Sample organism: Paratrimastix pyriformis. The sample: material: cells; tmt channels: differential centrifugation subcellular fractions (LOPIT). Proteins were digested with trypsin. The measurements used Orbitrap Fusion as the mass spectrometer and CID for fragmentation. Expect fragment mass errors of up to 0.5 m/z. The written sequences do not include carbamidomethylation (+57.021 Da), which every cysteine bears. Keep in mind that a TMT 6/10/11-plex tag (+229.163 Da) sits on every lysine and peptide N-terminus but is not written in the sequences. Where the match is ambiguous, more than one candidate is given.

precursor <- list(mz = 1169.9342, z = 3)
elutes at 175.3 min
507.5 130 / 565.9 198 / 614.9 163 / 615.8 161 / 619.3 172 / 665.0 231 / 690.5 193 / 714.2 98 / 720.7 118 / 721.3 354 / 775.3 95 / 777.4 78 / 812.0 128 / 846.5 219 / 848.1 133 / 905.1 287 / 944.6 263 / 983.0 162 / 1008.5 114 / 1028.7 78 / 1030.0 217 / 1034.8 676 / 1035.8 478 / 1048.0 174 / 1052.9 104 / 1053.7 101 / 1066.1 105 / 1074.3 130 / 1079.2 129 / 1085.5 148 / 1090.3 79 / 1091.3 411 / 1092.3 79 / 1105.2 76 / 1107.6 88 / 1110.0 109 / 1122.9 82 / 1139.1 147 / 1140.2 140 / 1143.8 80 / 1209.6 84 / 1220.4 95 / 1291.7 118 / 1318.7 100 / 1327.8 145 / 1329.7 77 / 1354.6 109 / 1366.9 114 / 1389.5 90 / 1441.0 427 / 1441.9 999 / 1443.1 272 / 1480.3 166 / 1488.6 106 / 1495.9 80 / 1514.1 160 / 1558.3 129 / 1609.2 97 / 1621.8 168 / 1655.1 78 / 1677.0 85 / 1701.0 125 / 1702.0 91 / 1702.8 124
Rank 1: EFLINPADVVLPYWPSASSTQDASAETLTR, highly likely
Formula: C155[13C]4H244N37[15N]O51
Calculated monoisotopic mass: 3506.7772 Da
Mass error: +1.0 ppm
Explained intensity: 28%
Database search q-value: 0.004
Protein: Mitogen-activated protein kinase (PAPYR_5954, A0ABQ8UGA1)
Protein positions: 97-126
Peptide ends: one end was not made by the enzyme
Stretches of unproven order: E1-N5, P6-V10, P12-Y13, P15-A23, A25-R30
Peaks accounted for:
507.5 130 = none / 565.9 198 = none / 614.9 163 = none / 615.8 161 = none / 619.3 172 = y5 or b3 / 665.0 231 = none / 690.5 193 = y6 / 714.2 98 = none / 720.7 118 = none / 721.3 354 = b11++ / 775.3 95 = none / 777.4 78 = y7 / 812.0 128 = none / 846.5 219 = b5 / 848.1 133 = none / 905.1 287 = none / 944.6 263 = none / 983.0 162 = none / 1008.5 114 = none / 1028.7 78 = none / 1030.0 217 = none / 1034.8 676 = y19++ / 1035.8 478 = none / 1048.0 174 = none / 1052.9 104 = none / 1053.7 101 = none / 1066.1 105 = none / 1074.3 130 = none / 1079.2 129 = none / 1085.5 148 = none / 1090.3 79 = none / 1091.3 411 = y20++ / 1092.3 79 = none / 1105.2 76 = none / 1107.6 88 = none / 1110.0 109 = none / 1122.9 82 = none / 1139.1 147 = none / 1140.2 140 = none / 1143.8 80 = none / 1209.6 84 = none / 1220.4 95 = none / 1291.7 118 = none / 1318.7 100 = none / 1327.8 145 = b10 / 1329.7 77 = none / 1354.6 109 = none / 1366.9 114 = none / 1389.5 90 = none / 1441.0 427 = b11 / 1441.9 999 = none / 1443.1 272 = none / 1480.3 166 = none / 1488.6 106 = none / 1495.9 80 = none / 1514.1 160 = none / 1558.3 129 = none / 1609.2 97 = none / 1621.8 168 = y16 / 1655.1 78 = none / 1677.0 85 = none / 1701.0 125 = b13 / 1702.0 91 = b13 isotope / 1702.8 124 = none